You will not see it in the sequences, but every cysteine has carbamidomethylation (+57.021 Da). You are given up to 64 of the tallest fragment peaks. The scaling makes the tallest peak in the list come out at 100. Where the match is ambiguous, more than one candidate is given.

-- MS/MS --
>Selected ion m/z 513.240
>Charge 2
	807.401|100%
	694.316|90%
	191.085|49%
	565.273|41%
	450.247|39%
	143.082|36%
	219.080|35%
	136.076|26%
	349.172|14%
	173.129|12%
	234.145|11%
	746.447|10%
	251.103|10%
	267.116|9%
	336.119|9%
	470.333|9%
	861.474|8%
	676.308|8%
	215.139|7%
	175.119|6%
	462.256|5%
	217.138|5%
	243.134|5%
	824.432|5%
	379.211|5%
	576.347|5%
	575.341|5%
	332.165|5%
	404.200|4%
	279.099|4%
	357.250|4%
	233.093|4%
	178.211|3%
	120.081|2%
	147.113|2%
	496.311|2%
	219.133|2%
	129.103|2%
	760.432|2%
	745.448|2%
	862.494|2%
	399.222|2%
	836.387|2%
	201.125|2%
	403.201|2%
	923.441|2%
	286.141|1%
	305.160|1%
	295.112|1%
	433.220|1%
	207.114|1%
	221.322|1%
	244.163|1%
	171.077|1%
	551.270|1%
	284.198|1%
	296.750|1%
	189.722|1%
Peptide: SMIEDAGFR (confidence 99%)
Modified residues: none
Chemical formula: C43H68N12O15S
Monoisotopic mass: 1024.4648 Da
Bonds covered: 6 of 8
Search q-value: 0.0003
Measured neutral mass: 1024.465 Da
Residues whose order the peaks leave open: S1-M2, G7-F8
Fragment assignments: 807.401: y7+; 694.316: y6+; 191.085: a2+; 565.273: y5+; 450.247: y4+; 219.080: b2+; 676.308: y6-H2O+; 215.139: IE-CO internal; 175.119: y1+; 243.134: IE internal; 379.211: y3+; 332.165: b3+; 404.200: y7++; 120.081: Imm-F; 305.160: y2-NH3+; 433.220: y4-NH3+

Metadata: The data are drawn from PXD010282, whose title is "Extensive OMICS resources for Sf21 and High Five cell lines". Species in the dataset: Spodoptera frugiperda and Trichoplusia ni. enzyme=trypsin. Note that fragments of known charge are reported as if singly charged.